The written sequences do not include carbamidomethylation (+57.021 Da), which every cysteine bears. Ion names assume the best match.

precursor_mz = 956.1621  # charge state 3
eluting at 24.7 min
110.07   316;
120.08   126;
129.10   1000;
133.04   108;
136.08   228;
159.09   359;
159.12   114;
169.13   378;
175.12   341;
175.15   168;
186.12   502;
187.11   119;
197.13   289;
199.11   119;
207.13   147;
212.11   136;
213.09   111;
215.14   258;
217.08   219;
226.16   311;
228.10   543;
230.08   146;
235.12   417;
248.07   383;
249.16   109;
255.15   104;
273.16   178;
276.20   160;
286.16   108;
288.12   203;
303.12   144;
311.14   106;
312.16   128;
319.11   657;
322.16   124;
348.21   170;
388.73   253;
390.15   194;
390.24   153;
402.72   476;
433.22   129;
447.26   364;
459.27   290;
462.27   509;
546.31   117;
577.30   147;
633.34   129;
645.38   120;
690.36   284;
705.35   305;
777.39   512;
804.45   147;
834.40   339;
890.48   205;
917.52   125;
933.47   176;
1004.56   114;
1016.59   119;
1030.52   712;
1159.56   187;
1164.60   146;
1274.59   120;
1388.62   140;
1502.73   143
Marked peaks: 175.12 = y1 +R; 462.27 = y4 +SVT; 577.30 = y5 +D; 705.35 = y6 +Q; 834.40 = y7 +E; 933.47 = y8 +V; 1030.52 = y9 +P; 1159.56 = y10 +E; 1274.59 = y11 +D; 1388.62 = y12 +N; 187.11 = b2 +VS; 804.45 = b8; 402.72 = b8++; 917.52 = b9 +L; 459.27 = b9++; 1016.59 = b10 +V; 159.12 = a2; 255.15 = int. SGK-H2O; 273.16 = int. SGK; 348.21 = int. PHL; 433.22 = int. PTPH; 546.31 = int. PTPHL; 110.07 = immonium H; 136.08 = immonium Y; 159.09 = immonium W
Candidate: VSGKPTPHLVWYLNDEPVEQDSVTR (0.99)
Modified residues: none
Formula: C128H196N34O41
Calculated monoisotopic mass: 2865.4297 Da
Share of listed intensity explained: 38%
Bond coverage: 14 of 24
Protein match: Titin (CLF_107077, G7YG49)
Location: 596-620
Protein's organism: Clonorchis sinensis

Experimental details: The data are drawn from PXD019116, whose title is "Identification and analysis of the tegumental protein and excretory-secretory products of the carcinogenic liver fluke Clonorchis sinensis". Organisms in this study: Rattus norvegicus and Clonorchis sinensis. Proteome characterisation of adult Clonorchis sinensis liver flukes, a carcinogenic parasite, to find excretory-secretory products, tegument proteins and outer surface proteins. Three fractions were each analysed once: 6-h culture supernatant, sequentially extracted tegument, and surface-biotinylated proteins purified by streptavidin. Experimental condition: time: adult stage. For digestion, trypsin was used. Data were collected on LTQ Orbitrap Elite.